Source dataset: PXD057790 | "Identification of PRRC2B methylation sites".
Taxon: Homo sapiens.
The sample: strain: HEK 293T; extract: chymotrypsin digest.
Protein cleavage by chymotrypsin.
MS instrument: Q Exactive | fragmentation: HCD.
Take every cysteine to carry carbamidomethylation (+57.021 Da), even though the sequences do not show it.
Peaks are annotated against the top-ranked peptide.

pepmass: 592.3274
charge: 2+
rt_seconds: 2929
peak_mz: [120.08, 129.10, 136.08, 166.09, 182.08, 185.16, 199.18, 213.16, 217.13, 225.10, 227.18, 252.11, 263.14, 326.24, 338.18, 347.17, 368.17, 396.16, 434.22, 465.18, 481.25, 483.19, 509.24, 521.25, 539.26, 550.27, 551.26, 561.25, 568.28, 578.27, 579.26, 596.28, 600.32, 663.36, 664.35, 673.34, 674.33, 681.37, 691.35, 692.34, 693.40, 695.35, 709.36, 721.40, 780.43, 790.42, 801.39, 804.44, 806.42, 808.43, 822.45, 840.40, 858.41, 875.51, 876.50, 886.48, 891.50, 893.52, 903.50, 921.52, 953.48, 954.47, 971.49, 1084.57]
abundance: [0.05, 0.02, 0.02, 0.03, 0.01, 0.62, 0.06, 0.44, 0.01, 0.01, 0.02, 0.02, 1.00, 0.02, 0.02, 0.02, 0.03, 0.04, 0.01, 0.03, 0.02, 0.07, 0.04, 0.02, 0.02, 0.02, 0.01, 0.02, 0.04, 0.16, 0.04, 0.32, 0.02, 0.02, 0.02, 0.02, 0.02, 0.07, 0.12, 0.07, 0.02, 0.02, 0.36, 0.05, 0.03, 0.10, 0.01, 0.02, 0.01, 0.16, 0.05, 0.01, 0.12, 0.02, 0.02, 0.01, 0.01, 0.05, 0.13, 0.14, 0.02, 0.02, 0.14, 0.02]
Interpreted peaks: y1 +F at 166.09, y2 +P at 263.14, y5 +HSL at 600.32, y7 +SN at 801.39, y8 +G at 858.41, y9 +I at 971.49, y10 +L at 1084.57, b2 +VL at 213.16, b3 +I at 326.24, b7 at 721.40, b8 +S at 808.43, b9 +L at 921.52, y8-H2O at 840.40, y9-H2O at 953.48, y9-NH3 at 954.47, b8-H2O at 790.42, b9-H2O at 903.50, a2 at 185.16, a7 at 693.40, a8 at 780.43, a9 at 893.52, int. LI-CO at 199.18, int. HS at 225.10, int. LI at 227.18, int. NH at 252.11, int. HSL at 338.18, int. GSNH at 396.16, immonium F at 120.08
Peptide call: VLIGSNHSLPF
Confidence: 99%
Modified residues: none
Elemental formula: C55H86N14O15
Calculated monoisotopic mass: 1182.6397 Da
Mass error: +0.5 ppm
Protein's organism: Homo sapiens
Precursor neutral mass: 1182.640 Da
Stretches of unproven order: S5-N6